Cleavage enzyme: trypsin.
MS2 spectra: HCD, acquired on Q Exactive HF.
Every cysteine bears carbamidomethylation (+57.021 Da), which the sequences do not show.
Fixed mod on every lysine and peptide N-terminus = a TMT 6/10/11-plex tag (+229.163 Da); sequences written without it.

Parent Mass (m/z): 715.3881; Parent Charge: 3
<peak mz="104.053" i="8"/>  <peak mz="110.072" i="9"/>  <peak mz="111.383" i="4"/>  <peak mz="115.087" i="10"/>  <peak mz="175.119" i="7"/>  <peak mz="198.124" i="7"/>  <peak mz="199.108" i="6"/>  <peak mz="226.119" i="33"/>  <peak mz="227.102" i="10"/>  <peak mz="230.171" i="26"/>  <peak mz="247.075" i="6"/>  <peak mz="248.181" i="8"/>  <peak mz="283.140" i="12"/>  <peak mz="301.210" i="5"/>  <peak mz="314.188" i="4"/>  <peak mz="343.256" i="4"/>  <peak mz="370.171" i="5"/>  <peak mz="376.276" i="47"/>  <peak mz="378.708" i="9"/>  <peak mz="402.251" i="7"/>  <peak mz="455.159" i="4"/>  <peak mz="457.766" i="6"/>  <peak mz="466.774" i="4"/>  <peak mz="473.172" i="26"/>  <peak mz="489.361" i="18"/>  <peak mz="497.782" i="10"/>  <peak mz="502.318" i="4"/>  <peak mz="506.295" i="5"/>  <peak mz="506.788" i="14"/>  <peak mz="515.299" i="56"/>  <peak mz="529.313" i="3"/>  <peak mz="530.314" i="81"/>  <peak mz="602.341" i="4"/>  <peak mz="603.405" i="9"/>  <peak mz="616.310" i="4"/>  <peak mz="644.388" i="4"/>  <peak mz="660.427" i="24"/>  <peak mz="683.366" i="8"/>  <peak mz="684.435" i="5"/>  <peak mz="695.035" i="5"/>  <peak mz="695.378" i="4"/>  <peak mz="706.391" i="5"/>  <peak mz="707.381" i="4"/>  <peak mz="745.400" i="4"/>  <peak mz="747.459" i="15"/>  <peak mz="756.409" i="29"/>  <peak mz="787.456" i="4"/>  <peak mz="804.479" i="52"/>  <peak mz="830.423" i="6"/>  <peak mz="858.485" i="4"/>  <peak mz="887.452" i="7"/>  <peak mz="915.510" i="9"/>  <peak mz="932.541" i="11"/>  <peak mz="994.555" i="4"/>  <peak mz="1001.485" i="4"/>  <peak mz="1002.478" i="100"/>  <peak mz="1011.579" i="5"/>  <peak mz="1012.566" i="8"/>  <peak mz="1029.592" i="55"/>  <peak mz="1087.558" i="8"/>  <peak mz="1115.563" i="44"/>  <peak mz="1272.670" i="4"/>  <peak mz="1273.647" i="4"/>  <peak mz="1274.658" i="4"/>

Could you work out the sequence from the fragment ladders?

Neutral precursor mass: 2143.142 Da, from m/z 715.3881 at charge 3+.

y series read C-terminus first; origin at water plus a proton (19.018):
y1 376.276: +357.258 = K(+229.16)
y2 489.361: +113.085 = L/I
y3 603.405: +114.044 = N
y4 660.427: +57.022 = G
y5 747.459: +87.032 = S
y6 804.479: +57.020 = G
y7 932.541: +128.062 = Q
y8 1029.592: +97.051 = P
MH+ minus the last y ion: 1114.56 = unidentified residues

b series, N-terminal residue first, counted from a proton (1.007):
b1 301.210: +300.203 = A with the terminal +229.16
b3 530.314: +229.104 = a mass that would fit Q + T
b5 756.409: +226.095 = a mass that would fit E + P
b6 887.452: +131.043 = M
b7 1002.478: +115.026 = D
b8 1115.563: +113.085 = L/I

Result: A<gap 229.104><gap 226.095>MDLPQGSGNLK, incomplete where a mass is shown. Read L as L or I.

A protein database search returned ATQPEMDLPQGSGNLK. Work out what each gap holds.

Gap 229.104 -> TQ (229.106)
Gap 226.095 -> PE (226.095)
The peptide's calculated mass is 2143.135 Da.

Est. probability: 0.99
Fragment ions:
b7 1002.478
b3 530.314
y8(2+) 515.299
y8 1029.592
y6 804.479
y1 376.276
b8 1115.563
int QP 226.119
b5 756.409
whole tag 230.171
int PEMD 473.172
y4 660.427
y2 489.361
y5 747.459
y8-NH3(2+) 506.788
int PQG 283.140
y7 932.541
int PE 227.102
y7-NH3 915.510
y3 603.405
Imm-M 104.053
y8-NH3 1012.566
int QP-CO 198.124
b6 887.452
y7-H2O(2+) 457.766
int MD 247.075
int PE-CO 199.108
int PQGS 370.171
b1 301.210
y8-H2O(2+) 506.295
y8-H2O 1011.579
a3 502.318
y6-NH3 787.456
y7(2+) 466.774